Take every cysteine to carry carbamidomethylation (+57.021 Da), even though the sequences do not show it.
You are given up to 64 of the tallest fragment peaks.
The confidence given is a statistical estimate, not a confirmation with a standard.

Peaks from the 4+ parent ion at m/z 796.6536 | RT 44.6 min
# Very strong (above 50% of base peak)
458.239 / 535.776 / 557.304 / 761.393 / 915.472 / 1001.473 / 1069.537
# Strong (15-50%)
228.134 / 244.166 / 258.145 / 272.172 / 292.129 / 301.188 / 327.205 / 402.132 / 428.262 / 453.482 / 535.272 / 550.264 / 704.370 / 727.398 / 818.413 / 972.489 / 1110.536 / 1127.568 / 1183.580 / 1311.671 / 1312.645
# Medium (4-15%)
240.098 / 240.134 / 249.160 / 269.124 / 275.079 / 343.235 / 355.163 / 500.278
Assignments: 228.134 [internal QV] | 240.134 [b2-H2O] | 244.166 [y2] | 258.145 [b2] | 269.124 [internal GGPG] | 275.079 [internal CN] | 292.129 [internal YQ] | 301.188 [y3] | 343.235 [a3] | 458.239 [y10++] | 500.278 [b4] | 535.272 [y12++] | 535.776 [y12++ isotope] | 557.304 [y6] | 704.370 [y7] | 727.398 [b6] | 761.393 [y8] | 818.413 [y9] | 915.472 [y10] | 972.489 [y11] | 1001.473 [b8] | 1069.537 [y12] | 1183.580 [y14]
Candidate peptides:
1) KELEQVCNPIISGLYQGAGGPGPGGFGAQGPK [highly likely, 90%]
Formula: C140H219N39O44S
Calculated monoisotopic mass: 3182.5819 Da
Precursor error: +1.1 ppm
Share of listed intensity explained: 79%
Bond coverage: 14 of 31
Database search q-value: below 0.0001
From protein: Heat shock 70 kDa protein 1A (HSPA1A, P0DMV8)
Neutral mass: 3182.585 Da
Order not fixed by the main ion series: K1-E2, L3-E4, Q5-V6, C7-N8, P9-A18, G27-Q29, P31-K32

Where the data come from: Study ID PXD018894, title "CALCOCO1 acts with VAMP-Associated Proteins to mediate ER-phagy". Taxonomy: Homo sapiens. Sample details: strain: Flp-In T-REx HEK293; material: cell lysate; genotype: stable expression of EGFP-CALCOCO1; treatment: bait: EGFP-CALCOCO1; extract: GFP immunoprecipitate. Digestion: trypsin. Instrument used: Q Exactive. Fragmentation used: HCD.